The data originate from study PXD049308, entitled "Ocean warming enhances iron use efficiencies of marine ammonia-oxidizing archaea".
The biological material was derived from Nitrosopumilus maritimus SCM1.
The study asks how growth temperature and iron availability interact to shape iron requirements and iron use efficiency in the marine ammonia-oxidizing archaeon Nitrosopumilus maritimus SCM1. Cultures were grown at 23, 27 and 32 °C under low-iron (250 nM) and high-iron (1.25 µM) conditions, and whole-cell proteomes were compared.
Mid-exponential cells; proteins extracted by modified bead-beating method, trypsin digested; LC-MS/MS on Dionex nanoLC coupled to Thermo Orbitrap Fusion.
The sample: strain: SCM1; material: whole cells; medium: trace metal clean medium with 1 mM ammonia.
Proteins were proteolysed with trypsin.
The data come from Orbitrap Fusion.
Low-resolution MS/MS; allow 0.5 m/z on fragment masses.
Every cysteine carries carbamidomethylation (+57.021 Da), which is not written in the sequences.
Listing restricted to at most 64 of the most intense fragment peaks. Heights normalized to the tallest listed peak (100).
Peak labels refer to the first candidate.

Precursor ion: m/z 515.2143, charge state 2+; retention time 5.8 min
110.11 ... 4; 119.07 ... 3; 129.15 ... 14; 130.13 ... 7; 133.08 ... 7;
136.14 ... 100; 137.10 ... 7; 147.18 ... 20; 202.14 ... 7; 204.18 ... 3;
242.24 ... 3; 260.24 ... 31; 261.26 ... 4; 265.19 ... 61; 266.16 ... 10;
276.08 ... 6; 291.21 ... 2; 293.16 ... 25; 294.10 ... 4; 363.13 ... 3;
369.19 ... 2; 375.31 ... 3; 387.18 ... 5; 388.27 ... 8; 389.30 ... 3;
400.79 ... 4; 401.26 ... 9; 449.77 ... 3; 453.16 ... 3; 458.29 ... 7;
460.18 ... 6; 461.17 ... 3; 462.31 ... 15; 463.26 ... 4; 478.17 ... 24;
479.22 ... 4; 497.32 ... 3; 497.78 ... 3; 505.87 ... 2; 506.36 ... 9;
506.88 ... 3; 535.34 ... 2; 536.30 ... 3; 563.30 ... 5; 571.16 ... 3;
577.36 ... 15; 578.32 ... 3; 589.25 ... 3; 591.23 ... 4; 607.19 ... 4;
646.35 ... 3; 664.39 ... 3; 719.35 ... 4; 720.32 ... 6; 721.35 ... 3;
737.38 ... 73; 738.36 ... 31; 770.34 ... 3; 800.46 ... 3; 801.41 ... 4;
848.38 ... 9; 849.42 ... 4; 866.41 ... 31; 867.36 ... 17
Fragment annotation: {"129.15": "y1-H2O", "147.18": "y1", "242.24": "y2-H2O", "260.24": "y2", "265.19": "a2", "293.16": "b2", "375.31": "y3", "453.16": "b3", "462.31": "y4", "463.26": "y4 iso1", "506.36": "precursor-H2O++", "577.36": "y5", "578.32": "y5 iso1", "719.35": "y6-H2O", "720.32": "y6-NH3", "721.35": "y6-NH3 iso1", "737.38": "y6", "738.36": "y6 iso1", "770.34": "b6", "848.38": "y7-H2O", "866.41": "y7", "867.36": "y7 iso1"}
Peptide call: YECDSDIK (very high)
Modified residues: only the fixed ones; Elemental formula: C42H64N10O18S; Share of listed intensity explained: 56%; Bonds covered: 7 of 7; Protein match: DNA polymerase sliding clamp (pcn, A9A2X4); Residues: 61-68; Organism: Nitrosopumilus maritimus